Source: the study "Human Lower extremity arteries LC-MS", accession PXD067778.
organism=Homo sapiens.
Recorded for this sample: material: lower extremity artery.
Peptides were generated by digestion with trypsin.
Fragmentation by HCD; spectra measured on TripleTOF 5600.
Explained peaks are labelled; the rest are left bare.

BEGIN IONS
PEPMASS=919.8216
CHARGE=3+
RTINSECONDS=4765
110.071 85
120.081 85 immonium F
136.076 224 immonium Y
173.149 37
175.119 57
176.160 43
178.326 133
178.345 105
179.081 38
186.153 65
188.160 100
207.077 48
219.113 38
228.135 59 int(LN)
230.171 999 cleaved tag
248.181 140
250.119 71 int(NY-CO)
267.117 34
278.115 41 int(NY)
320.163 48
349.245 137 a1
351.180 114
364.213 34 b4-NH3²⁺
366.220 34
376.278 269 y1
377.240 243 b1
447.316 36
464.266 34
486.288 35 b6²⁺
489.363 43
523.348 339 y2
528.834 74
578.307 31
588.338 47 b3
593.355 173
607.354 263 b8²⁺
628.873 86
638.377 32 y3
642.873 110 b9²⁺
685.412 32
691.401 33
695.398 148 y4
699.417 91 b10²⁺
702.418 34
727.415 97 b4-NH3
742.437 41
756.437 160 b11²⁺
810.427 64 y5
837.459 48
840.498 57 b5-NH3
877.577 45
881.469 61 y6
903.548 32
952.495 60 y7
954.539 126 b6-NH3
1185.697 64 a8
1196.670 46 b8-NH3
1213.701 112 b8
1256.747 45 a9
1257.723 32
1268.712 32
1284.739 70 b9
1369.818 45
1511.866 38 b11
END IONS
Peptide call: [TMT6plex]-FPNRLNLEAINYMAADGDFK[TMT6plex]
Confidence: confident
Alternatives: none
PTMs: a TMT 6/10/11-plex tag on the N-terminus and a TMT 6/10/11-plex tag on K20 | Theoretical neutral mass: 2756.4362 Da | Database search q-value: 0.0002 | From protein: Galectin-1 (LGALS1, P09382) | Residues: 109-128 | Residues whose order the peaks leave open: P2-N3, R4-N6, L7-E8, Y12-M13